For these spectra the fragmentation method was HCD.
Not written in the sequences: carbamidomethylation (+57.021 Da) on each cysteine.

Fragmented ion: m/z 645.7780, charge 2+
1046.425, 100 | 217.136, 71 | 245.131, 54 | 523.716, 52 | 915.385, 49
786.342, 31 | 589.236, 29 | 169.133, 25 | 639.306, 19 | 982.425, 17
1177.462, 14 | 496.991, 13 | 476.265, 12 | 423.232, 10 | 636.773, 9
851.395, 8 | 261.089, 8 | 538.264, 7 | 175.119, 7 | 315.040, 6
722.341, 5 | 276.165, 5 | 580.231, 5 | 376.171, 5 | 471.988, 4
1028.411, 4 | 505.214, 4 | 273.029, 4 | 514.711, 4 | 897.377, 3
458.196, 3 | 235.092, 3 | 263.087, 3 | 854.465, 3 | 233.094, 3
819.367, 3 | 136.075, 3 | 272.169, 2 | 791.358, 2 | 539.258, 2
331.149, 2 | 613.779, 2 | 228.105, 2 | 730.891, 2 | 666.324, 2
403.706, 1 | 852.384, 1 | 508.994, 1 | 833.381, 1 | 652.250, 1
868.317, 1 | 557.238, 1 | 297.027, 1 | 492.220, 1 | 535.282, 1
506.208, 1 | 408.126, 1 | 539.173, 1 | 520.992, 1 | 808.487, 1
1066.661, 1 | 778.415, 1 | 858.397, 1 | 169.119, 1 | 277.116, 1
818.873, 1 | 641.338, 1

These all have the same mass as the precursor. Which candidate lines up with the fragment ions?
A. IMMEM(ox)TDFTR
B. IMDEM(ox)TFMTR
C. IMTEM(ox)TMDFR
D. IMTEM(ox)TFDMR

A. Matching the b and y ions to the spectrum gives 17 for A, 7 for B, 6 for C and 6 for D.

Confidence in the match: 99%
Assigned peaks:
175.119: y1
217.136: a2
233.094: int. ME-CO
235.092: int. MM-CO
245.131: b2
261.089: int. ME
263.087: int. MM
276.165: y2
376.171: b3
408.126: int. MEM(ox)
423.232: y3
458.196: y7(2+)
505.214: b4
514.711: y8-H2O(2+)
523.716: y8(2+)
538.264: y4
557.238: y9-CH4SO(2+)
580.231: y9-H2O(2+)
589.236: y9(2+)
613.779: precursor-CH4SO(2+)
636.773: precursor-H2O(2+)
639.306: y5
652.250: b5
722.341: y6-CH4SO
786.342: y6
868.317: b7
897.377: y7-H2O
915.385: y7
982.425: y8-CH4SO
1028.411: y8-H2O
1046.425: y8
1177.462: y9